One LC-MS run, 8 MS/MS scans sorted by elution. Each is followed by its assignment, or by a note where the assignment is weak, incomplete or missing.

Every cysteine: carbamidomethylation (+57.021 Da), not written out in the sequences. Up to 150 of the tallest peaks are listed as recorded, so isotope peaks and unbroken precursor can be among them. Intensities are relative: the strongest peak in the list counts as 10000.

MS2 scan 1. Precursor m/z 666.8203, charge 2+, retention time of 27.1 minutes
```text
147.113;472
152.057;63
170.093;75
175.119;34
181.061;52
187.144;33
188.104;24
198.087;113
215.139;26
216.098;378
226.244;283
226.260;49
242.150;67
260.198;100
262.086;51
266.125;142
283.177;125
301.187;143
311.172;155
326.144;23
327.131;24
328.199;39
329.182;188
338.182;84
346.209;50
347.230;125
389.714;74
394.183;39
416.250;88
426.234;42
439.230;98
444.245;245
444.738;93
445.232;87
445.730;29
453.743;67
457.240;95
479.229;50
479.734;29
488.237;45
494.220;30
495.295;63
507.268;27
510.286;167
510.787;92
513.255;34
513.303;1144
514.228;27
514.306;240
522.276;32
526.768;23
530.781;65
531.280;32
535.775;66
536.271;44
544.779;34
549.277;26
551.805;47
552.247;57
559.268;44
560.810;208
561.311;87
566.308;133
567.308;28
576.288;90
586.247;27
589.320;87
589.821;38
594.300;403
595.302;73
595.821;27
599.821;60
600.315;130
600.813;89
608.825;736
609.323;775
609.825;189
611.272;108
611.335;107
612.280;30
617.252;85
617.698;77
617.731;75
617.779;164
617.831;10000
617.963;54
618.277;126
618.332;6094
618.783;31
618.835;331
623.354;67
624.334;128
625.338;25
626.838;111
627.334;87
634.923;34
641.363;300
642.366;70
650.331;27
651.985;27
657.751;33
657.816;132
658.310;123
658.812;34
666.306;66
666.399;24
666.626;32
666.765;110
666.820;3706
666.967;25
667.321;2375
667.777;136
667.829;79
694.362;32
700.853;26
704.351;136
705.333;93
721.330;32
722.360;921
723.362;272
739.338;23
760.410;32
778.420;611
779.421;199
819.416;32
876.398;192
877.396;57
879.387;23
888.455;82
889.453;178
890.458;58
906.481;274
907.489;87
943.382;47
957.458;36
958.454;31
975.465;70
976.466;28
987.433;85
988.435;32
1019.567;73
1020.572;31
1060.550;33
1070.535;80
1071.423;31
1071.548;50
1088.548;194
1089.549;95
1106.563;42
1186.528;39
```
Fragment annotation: y1+ 147.11; y2+ 260.20; y3+ 347.23; y4+ 514.23; y6+ 739.34; y7+ 876.40; y9++ 559.27; b3+ 216.10; b4+ 329.18; b5+ 457.24; b6+ 594.30; b7+ 722.36; b8+ 819.42; b11+ 1186.53; y4-H3PO4+ 416.25; y5-H3PO4+ 513.30; y6-H3PO4+ 641.36; y6-H2O+ 721.33; y7-H3PO4+ 778.42; y7-H3PO4++ 389.71; y8-H3PO4+ 906.48; y8-NH3+ 987.43; y8-H3PO4++ 453.74; y8-NH3++ 494.22; y9-H3PO4+ 1019.57; y9-H3PO4++ 510.29; y10-H3PO4++ 560.81; y11-H3PO4++ 589.32; b3-H2O+ 198.09; b4-H2O+ 311.17; b5-H2O+ 439.23; b6-H2O+ 576.29; b7-H2O+ 704.35; b7-NH3+ 705.33; b10-H3PO4+ 975.47; b10-H3PO4++ 488.24; b11-H3PO4+ 1088.55; b11-H3PO4++ 544.78; a3+ 188.10; a4+ 301.19; a6+ 566.31; a7+ 694.36; parent-H3PO4++ 617.83; parent-H2O++ 657.82; parent++ 666.82; internal TL-CO 187.14; internal TL 215.14; internal LQ 242.15; internal QH 266.13; internal QHQ 394.18; internal LQHQ 507.27; y9-H3PO4++ M+1 510.79; y5-H3PO4+ M+1 514.31; y10-H3PO4++ M+1 561.31; a6+ M+1 567.31; y11-H3PO4++ M+1 589.82; b6+ M+1 595.30; parent-H3PO4++ M+1 618.33; parent-H3PO4++ M+2 618.84; y6-H3PO4+ M+1 642.37; parent++ M+1 667.32; b7+ M+1 723.36; y7-H3PO4+ M+1 779.42; y7+ M+1 877.40; y8-H3PO4+ M+1 907.49; b10-H3PO4+ M+1 976.47; y8-NH3+ M+1 988.44; y9-H3PO4+ M+1 1020.57; b11-H3PO4+ M+1 1089.55
Putative IDs:
#1 GGTLQHQPS[Phospho]SLK - fairly confident
#2 GGTLQHQPSS[Phospho]LK - doubtful
Too few site-determining ions to place the modification firmly.

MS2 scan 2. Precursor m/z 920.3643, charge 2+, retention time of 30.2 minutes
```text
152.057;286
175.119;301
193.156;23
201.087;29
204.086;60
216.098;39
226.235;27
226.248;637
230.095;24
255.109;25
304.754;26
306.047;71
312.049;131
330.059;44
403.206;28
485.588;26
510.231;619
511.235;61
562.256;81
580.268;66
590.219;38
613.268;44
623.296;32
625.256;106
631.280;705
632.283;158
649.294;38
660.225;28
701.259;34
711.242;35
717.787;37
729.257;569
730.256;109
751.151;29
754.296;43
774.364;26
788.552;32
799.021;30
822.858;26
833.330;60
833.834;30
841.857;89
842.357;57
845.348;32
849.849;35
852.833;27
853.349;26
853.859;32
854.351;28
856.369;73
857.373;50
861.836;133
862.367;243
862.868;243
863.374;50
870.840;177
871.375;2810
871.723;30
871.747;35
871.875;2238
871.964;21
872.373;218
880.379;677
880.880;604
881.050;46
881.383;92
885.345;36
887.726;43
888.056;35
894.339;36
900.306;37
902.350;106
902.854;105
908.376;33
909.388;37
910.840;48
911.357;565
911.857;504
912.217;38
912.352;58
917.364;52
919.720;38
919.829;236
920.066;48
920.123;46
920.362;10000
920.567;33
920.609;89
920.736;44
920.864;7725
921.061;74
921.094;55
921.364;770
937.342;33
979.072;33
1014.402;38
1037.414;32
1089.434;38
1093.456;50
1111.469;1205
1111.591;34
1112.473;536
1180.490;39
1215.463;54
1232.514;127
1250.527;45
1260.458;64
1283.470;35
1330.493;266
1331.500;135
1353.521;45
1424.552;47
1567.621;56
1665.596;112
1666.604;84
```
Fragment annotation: y1+ 175.12; y4+ 510.23; y5+ 625.26; y6+ 754.30; y7+ 917.36; y9+ 1111.47; y11++ 717.79; y14++ 833.33; b6+ 562.26; b7+ 729.26; b11+ 1215.46; b12+ 1330.49; b15+ 1665.60; y9-H2O+ 1093.46; y10-H3PO4+ 1180.49; y10-H2O+ 1260.46; b7-H3PO4+ 631.28; b7-H2O+ 711.24; b12-H3PO4+ 1232.51; b15-H3PO4+ 1567.62; a7+ 701.26; parent-H3PO4++ 871.38; parent-H2O++ 911.36; parent++ 920.36; y4+ M+1 511.24; b7-H3PO4+ M+1 632.28; b7+ M+1 730.26; y14++ M+1 833.83; parent-H3PO4++ M+1 871.88; parent-H3PO4++ M+2 872.37; parent-H2O++ M+1 911.86; parent-H2O++ M+2 912.35; y9+ M+1 1112.47; b12+ M+1 1331.50; b15+ M+1 1666.60
Putative IDs:
#1 SSSGSRS[Phospho]PPYEDGYDR - confident

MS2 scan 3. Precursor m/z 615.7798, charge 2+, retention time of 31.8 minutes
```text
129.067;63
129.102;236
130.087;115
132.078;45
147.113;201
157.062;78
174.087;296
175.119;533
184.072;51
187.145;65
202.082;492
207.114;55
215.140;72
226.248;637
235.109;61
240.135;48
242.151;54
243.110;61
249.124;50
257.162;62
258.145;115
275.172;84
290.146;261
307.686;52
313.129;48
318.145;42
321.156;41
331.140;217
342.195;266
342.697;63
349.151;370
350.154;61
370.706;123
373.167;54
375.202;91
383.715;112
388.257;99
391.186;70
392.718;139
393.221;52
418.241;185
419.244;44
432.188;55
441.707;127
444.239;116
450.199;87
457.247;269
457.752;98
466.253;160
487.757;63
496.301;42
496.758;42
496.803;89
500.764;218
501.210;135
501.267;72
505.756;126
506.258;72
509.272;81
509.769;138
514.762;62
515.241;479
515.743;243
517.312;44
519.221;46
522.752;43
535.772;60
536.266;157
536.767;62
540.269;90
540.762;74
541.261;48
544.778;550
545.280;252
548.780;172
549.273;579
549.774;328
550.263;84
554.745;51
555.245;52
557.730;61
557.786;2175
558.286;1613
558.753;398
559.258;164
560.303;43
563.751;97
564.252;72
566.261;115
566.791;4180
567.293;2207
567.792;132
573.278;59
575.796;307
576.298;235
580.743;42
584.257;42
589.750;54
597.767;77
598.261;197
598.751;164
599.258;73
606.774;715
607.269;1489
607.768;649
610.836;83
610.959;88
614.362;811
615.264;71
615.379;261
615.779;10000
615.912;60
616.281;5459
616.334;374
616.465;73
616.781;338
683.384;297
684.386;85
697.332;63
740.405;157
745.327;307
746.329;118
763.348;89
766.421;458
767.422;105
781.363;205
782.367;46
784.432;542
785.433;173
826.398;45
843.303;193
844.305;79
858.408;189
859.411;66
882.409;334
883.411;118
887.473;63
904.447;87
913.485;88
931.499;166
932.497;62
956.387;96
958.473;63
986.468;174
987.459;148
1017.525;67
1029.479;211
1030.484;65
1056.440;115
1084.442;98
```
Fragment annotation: y1+ 175.12; y2+ 290.15; y3+ 418.24; y4+ 517.31; y5++ 307.69; y6+ 781.36; y6++ 391.19; y7+ 882.41; y7++ 441.71; y8+ 1029.48; y8++ 515.24; y9++ 558.75; b2+ 202.08; b3+ 349.15; b4+ 450.20; b9+ 1056.44; y6-H3PO4+ 683.38; y6-H2O+ 763.35; y6-H3PO4++ 342.20; y7-H3PO4+ 784.43; y7-H3PO4++ 392.72; y8-H3PO4+ 931.50; y8-H3PO4++ 466.25; y9-H3PO4++ 509.77; b2-H2O+ 184.07; b3-H2O+ 331.14; b4-H2O+ 432.19; b5-H3PO4+ 519.22; a2+ 174.09; a3+ 321.16; parent-H3PO4++ 566.79; parent-H2O++ 606.77; parent-NH3++ 607.27; parent++ 615.78; internal SF-CO 207.11; internal SF 235.11; internal FT 249.12; y6-H3PO4++ M+1 342.70; b3+ M+1 350.15; y7-H3PO4++ M+1 393.22; y3+ M+1 419.24; y8++ M+1 515.74; y9++ M+1 559.26; parent-H3PO4++ M+1 567.29; parent-H3PO4++ M+2 567.79; parent-NH3++ M+1 607.77; parent++ M+1 616.28; parent++ M+2 616.78; y6-H3PO4+ M+1 684.39; y6+ M+1 782.37; y7-H3PO4+ M+1 785.43; y7+ M+1 883.41; y8-H3PO4+ M+1 932.50; y8+ M+1 1030.48
Putative IDs:
#1 NSFTS[Phospho]PVKDR - confident

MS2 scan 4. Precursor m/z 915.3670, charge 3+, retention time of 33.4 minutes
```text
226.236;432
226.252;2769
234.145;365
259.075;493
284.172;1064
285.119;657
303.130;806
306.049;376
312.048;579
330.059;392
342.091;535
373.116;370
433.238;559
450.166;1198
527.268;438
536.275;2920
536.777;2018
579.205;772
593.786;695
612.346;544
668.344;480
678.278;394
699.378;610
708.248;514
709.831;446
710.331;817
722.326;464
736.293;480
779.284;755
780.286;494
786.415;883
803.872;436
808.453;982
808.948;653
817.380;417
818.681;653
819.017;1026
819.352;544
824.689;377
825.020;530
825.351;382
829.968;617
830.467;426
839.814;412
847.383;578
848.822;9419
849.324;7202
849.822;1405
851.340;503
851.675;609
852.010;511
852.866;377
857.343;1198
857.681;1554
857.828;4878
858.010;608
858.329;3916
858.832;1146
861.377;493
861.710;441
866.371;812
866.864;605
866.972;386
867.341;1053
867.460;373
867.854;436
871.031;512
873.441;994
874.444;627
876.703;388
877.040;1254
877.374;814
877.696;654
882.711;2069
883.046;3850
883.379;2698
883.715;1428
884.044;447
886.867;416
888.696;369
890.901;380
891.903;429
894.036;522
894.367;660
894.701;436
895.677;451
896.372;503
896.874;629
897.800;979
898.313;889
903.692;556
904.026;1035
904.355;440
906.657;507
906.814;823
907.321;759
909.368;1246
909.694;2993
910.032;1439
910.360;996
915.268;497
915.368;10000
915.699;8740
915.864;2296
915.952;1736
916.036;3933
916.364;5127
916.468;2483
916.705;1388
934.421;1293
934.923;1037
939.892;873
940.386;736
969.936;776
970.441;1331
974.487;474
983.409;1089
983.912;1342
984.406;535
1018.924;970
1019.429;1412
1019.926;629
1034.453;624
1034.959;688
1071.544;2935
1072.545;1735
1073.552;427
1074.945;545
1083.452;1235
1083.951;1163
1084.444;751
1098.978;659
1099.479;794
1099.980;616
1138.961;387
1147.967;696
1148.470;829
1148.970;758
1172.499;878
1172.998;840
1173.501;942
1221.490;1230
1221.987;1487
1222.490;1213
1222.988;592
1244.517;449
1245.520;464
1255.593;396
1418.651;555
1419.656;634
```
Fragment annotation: y2+ 284.17; y5+ 612.35; y6+ 699.38; y7+ 786.42; y8+ 873.44; y9+ 974.49; y10+ 1071.54; y10++ 536.28; y11++ 593.79; y15++ 852.87; y16++ 896.37; y17++ 939.89; y18++ 983.41; y19++ 1018.92; y20++ 1083.45; y21++ 1147.97; y22++ 1221.49; y23+++ 857.34; b3+ 303.13; b4+ 450.17; b5+ 579.21; b6+ 708.25; b7+ 779.28; y10-H2O++ 527.27; y12-H3PO4+ 1255.59; y13-H3PO4+ 1418.65; y13-H3PO4++ 709.83; y15-H3PO4++ 803.87; y16-H3PO4++ 847.38; y17-H3PO4++ 890.90; y18-H3PO4++ 934.42; y19-H3PO4++ 969.94; y20-H3PO4++ 1034.45; y20-NH3++ 1074.95; y21-H3PO4++ 1098.98; y21-H2O++ 1138.96; y22-H3PO4++ 1172.50; b3-H2O+ 285.12; parent-H3PO4+++ 882.71; parent-CH4SO+++ 894.04; parent-H2O+++ 909.37; parent-NH3+++ 909.69; parent+++ 915.37; y10++ M+1 536.78; b7+ M+1 780.29; y23+++ M+1 857.68; y23+++ M+2 858.01; y8+ M+1 874.44; parent-H3PO4+++ M+1 883.05; parent-H3PO4+++ M+2 883.38; parent-H3PO4+++ M+3 883.72; parent-CH4SO+++ M+1 894.37; parent-CH4SO+++ M+2 894.70; y16++ M+1 896.87; parent-NH3+++ M+1 910.03; parent-NH3+++ M+2 910.36; parent+++ M+1 915.70; parent+++ M+2 916.04; parent+++ M+3 916.36; y18-H3PO4++ M+1 934.92; y17++ M+1 940.39; y19-H3PO4++ M+1 970.44; y18++ M+1 983.91; y18++ M+2 984.41; y19++ M+1 1019.43; y19++ M+2 1019.93; y20-H3PO4++ M+1 1034.96; y10+ M+1 1072.55; y10+ M+2 1073.55; y20++ M+1 1083.95; y20++ M+2 1084.44; y21-H3PO4++ M+1 1099.48; y21-H3PO4++ M+2 1099.98; y21++ M+1 1148.47; y21++ M+2 1148.97; y22-H3PO4++ M+1 1173.00; y22-H3PO4++ M+2 1173.50; y22++ M+1 1221.99; y22++ M+2 1222.49; y22++ M+3 1222.99; y13-H3PO4+ M+1 1419.66
Putative IDs:
#1 SSQM[Oxidation]EEASSSSTYS[Phospho]DPTSSSSQIHK - confident

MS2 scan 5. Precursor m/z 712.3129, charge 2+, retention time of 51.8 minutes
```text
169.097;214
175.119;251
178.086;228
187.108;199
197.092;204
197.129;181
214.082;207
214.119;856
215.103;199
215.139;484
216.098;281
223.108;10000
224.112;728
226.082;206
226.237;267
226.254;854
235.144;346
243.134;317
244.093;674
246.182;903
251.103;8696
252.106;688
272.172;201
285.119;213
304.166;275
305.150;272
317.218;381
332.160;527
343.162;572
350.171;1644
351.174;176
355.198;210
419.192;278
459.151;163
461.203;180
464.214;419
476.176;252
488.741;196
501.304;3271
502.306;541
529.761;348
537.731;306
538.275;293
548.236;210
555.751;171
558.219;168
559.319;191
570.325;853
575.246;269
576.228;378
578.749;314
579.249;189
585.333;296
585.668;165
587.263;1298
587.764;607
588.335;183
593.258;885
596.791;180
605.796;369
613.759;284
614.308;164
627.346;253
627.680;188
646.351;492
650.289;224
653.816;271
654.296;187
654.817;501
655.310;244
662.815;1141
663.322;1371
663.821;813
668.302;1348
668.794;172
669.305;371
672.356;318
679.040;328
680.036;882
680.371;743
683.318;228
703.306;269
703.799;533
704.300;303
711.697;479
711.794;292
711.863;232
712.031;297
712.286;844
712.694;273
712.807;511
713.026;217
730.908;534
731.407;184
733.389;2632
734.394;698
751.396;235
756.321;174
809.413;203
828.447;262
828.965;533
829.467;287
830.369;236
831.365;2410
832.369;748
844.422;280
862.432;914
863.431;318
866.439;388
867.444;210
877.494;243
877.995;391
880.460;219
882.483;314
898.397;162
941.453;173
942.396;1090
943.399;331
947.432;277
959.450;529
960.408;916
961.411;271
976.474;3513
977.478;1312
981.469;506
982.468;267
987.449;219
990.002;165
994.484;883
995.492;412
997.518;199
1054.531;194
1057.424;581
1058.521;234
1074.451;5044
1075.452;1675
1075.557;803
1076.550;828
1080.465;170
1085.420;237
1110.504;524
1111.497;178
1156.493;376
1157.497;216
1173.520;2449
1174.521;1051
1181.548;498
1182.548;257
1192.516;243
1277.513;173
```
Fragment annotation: y2+ 246.18; y3+ 317.22; y5+ 501.30; y6+ 668.30; y7+ 831.37; y8+ 960.41; y9+ 1074.45; y9++ 537.73; y10+ 1173.52; y10++ 587.26; y11++ 668.79; b2+ 251.10; b3+ 350.17; b4+ 464.21; b5+ 593.26; b6+ 756.32; b11+ 1277.51; y6-H3PO4+ 570.33; y6-H2O+ 650.29; y7-H3PO4+ 733.39; y8-H3PO4+ 862.43; y8-H2O+ 942.40; y9-H3PO4+ 976.47; y9-NH3+ 1057.42; y9-H3PO4++ 488.74; y10-NH3+ 1156.49; y10-H3PO4++ 538.28; y10-NH3++ 578.75; b3-H2O+ 332.16; b5-H2O+ 575.25; b5-NH3+ 576.23; b10-H3PO4+ 1080.47; a2+ 223.11; parent-H3PO4++ 663.32; parent-H2O++ 703.31; parent-NH3++ 703.80; internal VN 214.12; internal NE-CO 216.10; internal NE-H2O 226.08; internal NE 244.09; internal VNE 343.16; internal PSAV 355.20; a2+ M+1 224.11; b2+ M+1 252.11; b3+ M+1 351.17; y5+ M+1 502.31; y10-NH3++ M+1 579.25; y10++ M+1 587.76; parent-H3PO4++ M+1 663.82; y6+ M+1 669.31; parent-NH3++ M+1 704.30; y7-H3PO4+ M+1 734.39; y7+ M+1 832.37; y8-H3PO4+ M+1 863.43; y8-H2O+ M+1 943.40; y8+ M+1 961.41; y9-H3PO4+ M+1 977.48; y9+ M+1 1075.45; y10-NH3+ M+1 1157.50; y10+ M+1 1174.52
Putative IDs:
#1 SYVNEYS[Phospho]PSAVK - confident

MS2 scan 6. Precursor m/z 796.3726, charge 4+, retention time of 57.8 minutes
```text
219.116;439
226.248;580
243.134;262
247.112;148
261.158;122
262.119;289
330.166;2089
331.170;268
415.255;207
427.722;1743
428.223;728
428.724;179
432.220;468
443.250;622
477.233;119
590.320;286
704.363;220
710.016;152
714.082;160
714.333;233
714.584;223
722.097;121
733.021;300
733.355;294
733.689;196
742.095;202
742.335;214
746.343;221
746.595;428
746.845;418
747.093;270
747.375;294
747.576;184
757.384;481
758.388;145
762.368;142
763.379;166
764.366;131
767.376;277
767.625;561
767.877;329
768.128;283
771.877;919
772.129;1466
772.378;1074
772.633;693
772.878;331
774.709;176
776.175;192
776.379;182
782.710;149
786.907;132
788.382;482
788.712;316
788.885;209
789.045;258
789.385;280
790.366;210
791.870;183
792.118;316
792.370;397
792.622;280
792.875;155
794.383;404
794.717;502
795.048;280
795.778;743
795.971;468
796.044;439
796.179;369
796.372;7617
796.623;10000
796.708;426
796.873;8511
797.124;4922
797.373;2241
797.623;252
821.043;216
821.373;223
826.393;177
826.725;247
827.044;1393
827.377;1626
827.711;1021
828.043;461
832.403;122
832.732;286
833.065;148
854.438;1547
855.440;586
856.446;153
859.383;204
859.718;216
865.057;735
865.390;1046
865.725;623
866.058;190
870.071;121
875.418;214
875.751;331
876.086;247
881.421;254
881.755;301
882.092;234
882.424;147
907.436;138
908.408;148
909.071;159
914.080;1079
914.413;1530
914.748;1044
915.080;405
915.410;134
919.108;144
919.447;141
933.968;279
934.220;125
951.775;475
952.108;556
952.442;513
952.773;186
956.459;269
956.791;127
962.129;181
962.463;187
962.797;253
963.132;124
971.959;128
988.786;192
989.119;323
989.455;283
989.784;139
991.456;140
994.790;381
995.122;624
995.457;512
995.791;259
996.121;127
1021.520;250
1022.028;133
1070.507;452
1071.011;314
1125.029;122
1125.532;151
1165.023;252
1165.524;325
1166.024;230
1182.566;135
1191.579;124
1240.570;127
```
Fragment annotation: y2+ 261.16; y4+ 432.22; y7+ 757.38; y8+ 854.44; y8++ 427.72; y16++ 788.38; y18++ 907.44; y19++ 971.96; y21+++ 710.02; y24+++ 827.04; y25+++ 865.06; y26+++ 914.08; y27+++ 951.78; y27++++ 714.08; y28+++ 994.79; y28++++ 746.34; b3+ 330.17; b4+ 443.25; b5+ 590.32; b6+ 704.36; b22++ 1165.02; a4+ 415.26; parent-H3PO4++++ 771.88; parent-H2O++++ 791.87; parent-NH3++++ 792.12; parent++++ 796.37; internal LE 243.13; internal FN 262.12; b3+ M+1 331.17; y8++ M+1 428.22; y8++ M+2 428.72; y27++++ M+1 714.33; y27++++ M+2 714.58; y28++++ M+1 746.60; y28++++ M+2 746.85; y28++++ M+3 747.09; y7+ M+1 758.39; parent-H3PO4++++ M+1 772.13; parent-H3PO4++++ M+2 772.38; parent-H3PO4++++ M+3 772.63; y16++ M+1 788.89; y16++ M+2 789.39; parent-NH3++++ M+1 792.37; parent-NH3++++ M+2 792.62; parent-NH3++++ M+3 792.88; parent++++ M+1 796.62; parent++++ M+2 796.87; parent++++ M+3 797.12; y24+++ M+1 827.38; y24+++ M+2 827.71; y24+++ M+3 828.04; y8+ M+1 855.44; y8+ M+2 856.45; y25+++ M+1 865.39; y25+++ M+2 865.73; y25+++ M+3 866.06; y26+++ M+1 914.41; y26+++ M+2 914.75; y26+++ M+3 915.08; y27+++ M+1 952.11; y27+++ M+2 952.44; y27+++ M+3 952.77; y28+++ M+1 995.12; y28+++ M+2 995.46; y28+++ M+3 995.79; b22++ M+1 1165.52; b22++ M+2 1166.02
Putative IDs:
#1 SLEIFNPS[Phospho]SGKETHGSTSSSSKPPLDGNNK - tentative
#2 SLEIFNPSS[Phospho]GKETHGSTSSSSKPPLDGNNK - tentative
Too few site-determining ions to place the modification firmly.

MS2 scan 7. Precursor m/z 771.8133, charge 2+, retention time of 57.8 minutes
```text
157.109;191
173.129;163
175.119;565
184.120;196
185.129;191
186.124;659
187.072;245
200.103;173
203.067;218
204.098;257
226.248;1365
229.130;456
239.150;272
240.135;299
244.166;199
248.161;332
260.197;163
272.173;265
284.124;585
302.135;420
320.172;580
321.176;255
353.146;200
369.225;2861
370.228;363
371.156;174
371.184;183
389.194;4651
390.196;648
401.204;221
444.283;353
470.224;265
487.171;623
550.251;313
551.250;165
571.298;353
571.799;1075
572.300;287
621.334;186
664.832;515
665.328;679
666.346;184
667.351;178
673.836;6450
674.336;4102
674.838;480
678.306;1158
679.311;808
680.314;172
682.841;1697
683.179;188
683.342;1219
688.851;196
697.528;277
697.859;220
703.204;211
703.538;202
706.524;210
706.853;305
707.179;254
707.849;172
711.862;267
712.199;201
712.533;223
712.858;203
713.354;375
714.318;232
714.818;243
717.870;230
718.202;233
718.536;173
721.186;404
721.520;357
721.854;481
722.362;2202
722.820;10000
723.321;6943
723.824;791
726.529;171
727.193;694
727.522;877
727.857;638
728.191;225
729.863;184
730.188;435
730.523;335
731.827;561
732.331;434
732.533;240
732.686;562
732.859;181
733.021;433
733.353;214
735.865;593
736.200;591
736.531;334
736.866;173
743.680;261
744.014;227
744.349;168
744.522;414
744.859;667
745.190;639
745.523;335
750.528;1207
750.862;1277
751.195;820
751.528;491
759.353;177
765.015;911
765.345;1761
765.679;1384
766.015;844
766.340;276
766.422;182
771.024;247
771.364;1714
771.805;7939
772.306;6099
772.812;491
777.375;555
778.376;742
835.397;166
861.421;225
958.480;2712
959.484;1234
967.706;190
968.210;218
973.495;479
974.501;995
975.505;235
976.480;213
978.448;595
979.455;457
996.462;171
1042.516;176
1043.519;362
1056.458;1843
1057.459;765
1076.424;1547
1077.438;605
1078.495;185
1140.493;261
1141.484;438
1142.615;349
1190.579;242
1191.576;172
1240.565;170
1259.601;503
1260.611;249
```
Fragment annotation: y1+ 175.12; y2+ 272.17; y3+ 369.23; y8+ 1056.46; b2+ 320.17; b3+ 487.17; y1-H2O+ 157.11; y7-H3PO4+ 861.42; y8-H3PO4+ 958.48; b3-H3PO4+ 389.19; b8-H3PO4+ 1076.42; parent-H3PO4++ 722.82; b2+ M+1 321.18; y3+ M+1 370.23; b3-H3PO4+ M+1 390.20; parent-H3PO4++ M+1 723.32; parent-H3PO4++ M+2 723.82; y8-H3PO4+ M+1 959.48; y8+ M+1 1057.46
Putative IDs:
#1 RYS[Phospho]PPYYS[Phospho]PPR - confident

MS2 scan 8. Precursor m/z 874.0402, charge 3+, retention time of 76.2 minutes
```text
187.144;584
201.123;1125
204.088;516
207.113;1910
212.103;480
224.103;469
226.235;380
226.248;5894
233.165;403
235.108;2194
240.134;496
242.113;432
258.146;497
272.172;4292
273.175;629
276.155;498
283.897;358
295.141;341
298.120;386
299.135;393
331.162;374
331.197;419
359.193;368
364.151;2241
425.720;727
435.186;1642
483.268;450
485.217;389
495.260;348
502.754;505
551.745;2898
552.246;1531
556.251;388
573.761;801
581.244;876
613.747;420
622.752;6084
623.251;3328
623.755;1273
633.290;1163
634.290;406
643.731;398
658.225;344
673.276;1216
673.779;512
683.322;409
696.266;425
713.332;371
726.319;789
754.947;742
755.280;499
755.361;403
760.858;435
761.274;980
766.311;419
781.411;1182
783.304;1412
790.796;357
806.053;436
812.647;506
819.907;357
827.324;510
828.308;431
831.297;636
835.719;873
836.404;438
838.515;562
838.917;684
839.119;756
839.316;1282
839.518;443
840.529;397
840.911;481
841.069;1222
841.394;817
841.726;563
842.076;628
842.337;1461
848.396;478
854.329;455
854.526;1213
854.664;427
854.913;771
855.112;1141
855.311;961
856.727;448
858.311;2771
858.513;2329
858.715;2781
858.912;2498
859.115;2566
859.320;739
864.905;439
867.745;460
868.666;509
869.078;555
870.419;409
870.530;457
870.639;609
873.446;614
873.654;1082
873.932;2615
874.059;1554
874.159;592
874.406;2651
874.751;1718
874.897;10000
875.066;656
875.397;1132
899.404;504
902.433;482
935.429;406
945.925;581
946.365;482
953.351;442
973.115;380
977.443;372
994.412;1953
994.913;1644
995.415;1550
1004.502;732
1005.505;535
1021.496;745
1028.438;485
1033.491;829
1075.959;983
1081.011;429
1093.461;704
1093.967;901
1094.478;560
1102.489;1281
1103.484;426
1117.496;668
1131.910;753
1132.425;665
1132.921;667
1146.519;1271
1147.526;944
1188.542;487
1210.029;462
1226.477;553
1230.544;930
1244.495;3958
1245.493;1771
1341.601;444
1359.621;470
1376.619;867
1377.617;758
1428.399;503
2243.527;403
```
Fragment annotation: y2+ 272.17; y5+ 581.24; y6+ 696.27; y7+ 783.30; y8+ 946.37; y12+ 1244.50; y12++ 622.75; y13++ 673.28; y20++ 994.41; y22++ 1093.46; b2+ 235.11; b3+ 364.15; b4+ 435.19; b6+ 633.29; b11+ 1117.50; b12+ 1188.54; b14+ 1376.62; y5-H3PO4+ 483.27; y8-H3PO4+ 848.40; y9-H3PO4+ 935.43; y12-H3PO4+ 1146.52; y12-H2O+ 1226.48; y12-H3PO4++ 573.76; y12-H2O++ 613.75; a2+ 207.11; internal PGG 212.10; internal PGS-H2O 224.10; internal PGS 242.11; internal PGSG 299.14; internal PGSGW 485.22; internal PGSGWA 556.25; y2+ M+1 273.18; y12++ M+1 623.25; y12++ M+2 623.76; b6+ M+1 634.29; y13++ M+1 673.78; y20++ M+1 994.91; y20++ M+2 995.42; y22++ M+1 1093.97; y22++ M+2 1094.48; y12-H3PO4+ M+1 1147.53; y12+ M+1 1245.49; b14+ M+1 1377.62
Putative IDs:
#1 AYEAPTPGSGWASTPGGSYSDAGT[Phospho]PR - confident

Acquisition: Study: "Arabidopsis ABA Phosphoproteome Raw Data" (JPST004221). The material is from Arabidopsis thaliana. The sample: strain: Col-0; genotype: wild type; material: shoot; treatment: abscisic acid (ABA); dose: 50 µM; time: 90 min; extract: phosphopeptide enrichment (HAMMOC). Proteolytic enzyme: trypsin. Acquired on Q Exactive with HCD.